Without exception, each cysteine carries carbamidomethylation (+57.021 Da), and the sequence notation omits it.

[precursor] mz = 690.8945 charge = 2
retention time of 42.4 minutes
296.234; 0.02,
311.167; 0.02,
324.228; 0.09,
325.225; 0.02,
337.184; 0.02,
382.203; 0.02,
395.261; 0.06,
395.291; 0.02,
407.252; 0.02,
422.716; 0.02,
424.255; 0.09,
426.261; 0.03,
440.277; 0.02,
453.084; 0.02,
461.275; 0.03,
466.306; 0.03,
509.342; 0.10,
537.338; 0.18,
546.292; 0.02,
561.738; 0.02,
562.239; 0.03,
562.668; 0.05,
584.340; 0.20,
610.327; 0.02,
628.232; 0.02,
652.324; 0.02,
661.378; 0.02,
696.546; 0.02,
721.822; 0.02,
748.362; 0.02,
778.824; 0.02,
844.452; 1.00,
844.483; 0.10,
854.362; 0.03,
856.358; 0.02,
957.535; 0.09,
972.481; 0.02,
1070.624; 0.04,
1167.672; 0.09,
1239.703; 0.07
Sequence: AAAPLIPIVTSGDR (0.90)
Mods: none
Monoisotopic mass: 1379.7773 Da
Precursor mass error: -2.0 ppm
Backbone bonds with an ion: 4 of 13
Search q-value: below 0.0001
Cleavage: one end was not made by the enzyme
Peaks accounted for: b4 at 311.167, int(PLI) at 324.228, b5 at 424.255, a6 at 509.342, b6 at 537.338, y11++ at 584.340, y8 at 844.452, y9 at 957.535, y10 at 1070.624, y11 at 1167.672

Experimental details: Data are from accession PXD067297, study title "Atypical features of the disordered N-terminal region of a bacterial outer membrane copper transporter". Origin (species): Caulobacter vibrioides NA1000. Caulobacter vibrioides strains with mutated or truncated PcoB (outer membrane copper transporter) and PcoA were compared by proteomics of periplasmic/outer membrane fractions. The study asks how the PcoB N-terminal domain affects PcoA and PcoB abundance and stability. Recorded for this sample: strain: NA1000; medium: PYE. Digestion: trypsin. The mass spectrometer used for acquisition was timsTOF Pro.